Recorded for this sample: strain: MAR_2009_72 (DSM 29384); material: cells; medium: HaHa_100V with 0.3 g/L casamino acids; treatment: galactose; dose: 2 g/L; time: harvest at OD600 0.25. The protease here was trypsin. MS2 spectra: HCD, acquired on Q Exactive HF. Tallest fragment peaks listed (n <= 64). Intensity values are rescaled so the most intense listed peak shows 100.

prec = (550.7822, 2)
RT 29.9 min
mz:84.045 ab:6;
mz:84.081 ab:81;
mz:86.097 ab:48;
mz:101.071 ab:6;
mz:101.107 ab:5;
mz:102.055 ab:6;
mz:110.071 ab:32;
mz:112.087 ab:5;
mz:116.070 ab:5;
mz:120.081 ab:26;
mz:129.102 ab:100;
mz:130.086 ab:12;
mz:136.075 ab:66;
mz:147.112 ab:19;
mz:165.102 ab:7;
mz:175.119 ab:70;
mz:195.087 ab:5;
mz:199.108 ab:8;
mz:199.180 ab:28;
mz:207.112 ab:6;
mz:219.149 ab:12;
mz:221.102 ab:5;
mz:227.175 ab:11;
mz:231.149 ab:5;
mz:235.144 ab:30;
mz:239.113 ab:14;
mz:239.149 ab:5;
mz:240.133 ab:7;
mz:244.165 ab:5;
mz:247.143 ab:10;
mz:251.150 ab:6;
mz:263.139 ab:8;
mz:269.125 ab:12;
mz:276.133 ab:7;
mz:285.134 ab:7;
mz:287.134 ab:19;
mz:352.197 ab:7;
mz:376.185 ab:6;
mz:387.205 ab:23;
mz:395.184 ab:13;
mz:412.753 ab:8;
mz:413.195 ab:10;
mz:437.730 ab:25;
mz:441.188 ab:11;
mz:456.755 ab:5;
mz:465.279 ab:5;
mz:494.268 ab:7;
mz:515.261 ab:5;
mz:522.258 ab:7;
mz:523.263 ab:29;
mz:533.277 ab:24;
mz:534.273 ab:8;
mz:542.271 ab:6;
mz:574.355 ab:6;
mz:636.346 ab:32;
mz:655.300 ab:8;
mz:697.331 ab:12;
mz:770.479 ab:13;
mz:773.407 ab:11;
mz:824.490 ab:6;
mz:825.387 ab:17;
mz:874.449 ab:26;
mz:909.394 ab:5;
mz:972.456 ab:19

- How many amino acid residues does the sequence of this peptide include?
  Number of residues: 8.

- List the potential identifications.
  KFQYEMVR - 0.99

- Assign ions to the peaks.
    84.045 imm. E-H2O
  84.081 imm. K-NH3
  101.071 imm. Q
  101.107 a1
  102.055 imm. E
  112.087 imm. R-NH3
  120.081 imm. F
  136.075 imm. Y
  175.119 y1
  387.205 b3-NH3
  413.195 y6^2
  534.273 y4
  542.271 precursor-NH3^2
  697.331 y5
  825.387 y6
  972.456 y7
Likely interfering peptide: IITHISNFR [z=2] - b2 227.175, b4 465.279, y4 523.263, y5 636.346, y6 773.407, y7 874.449